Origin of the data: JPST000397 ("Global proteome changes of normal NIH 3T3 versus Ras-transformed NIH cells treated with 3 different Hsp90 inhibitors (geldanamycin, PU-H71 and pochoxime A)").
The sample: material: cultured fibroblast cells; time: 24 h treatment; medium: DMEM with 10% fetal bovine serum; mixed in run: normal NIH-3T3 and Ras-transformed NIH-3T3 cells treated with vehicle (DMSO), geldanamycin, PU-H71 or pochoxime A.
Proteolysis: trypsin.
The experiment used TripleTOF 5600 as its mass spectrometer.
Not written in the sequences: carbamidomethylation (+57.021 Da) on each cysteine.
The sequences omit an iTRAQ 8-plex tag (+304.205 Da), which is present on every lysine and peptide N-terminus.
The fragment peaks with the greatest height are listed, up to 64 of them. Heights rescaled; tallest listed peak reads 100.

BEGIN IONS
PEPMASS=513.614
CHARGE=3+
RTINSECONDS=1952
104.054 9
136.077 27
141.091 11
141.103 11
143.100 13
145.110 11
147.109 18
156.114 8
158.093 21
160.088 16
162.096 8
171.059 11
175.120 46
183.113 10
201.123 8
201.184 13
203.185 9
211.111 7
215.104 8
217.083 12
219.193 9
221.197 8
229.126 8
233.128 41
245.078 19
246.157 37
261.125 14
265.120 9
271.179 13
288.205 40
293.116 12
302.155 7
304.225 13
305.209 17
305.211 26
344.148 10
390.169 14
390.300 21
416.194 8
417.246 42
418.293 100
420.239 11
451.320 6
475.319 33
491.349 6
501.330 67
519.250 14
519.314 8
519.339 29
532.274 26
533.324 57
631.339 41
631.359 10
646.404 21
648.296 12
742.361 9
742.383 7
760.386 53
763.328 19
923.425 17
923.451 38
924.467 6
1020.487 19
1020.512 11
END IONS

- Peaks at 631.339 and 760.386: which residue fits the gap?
  Subtraction gives 129.047, which matches the residue mass of glutamate (E) (129.043).

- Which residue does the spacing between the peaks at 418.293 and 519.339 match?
  The difference is 101.046, which corresponds to threonine (T), residue mass 101.048.

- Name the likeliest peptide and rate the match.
  LTPYEVDELR
Estimated probability: 99%

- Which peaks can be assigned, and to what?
  175.12 = y1 +R, 288.21 = y2 +L, 417.25 = y3 +E, 532.27 = y4 +D, 631.34 = y5 +V, 760.39 = y6 +E, 923.45 = y7 +Y, 1020.49 = y8 +P, 418.29 = b1 +L, 519.34 = b2 +T, 158.09 = y1-NH3, 271.18 = y2-NH3, 742.38 = y6-H2O, 501.33 = b2-H2O, 390.30 = a1, 491.35 = a2, 215.10 = internal VD, 217.08 = internal DE-CO, 233.13 = internal PY-CO, 245.08 = internal DE, 261.13 = internal PY, 265.12 = internal YE-CO, 293.12 = internal YE, 344.15 = internal EVD, 390.17 = internal PYE, 136.08 = imm Y, 305.21 = cleaved tag

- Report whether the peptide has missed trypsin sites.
  None present.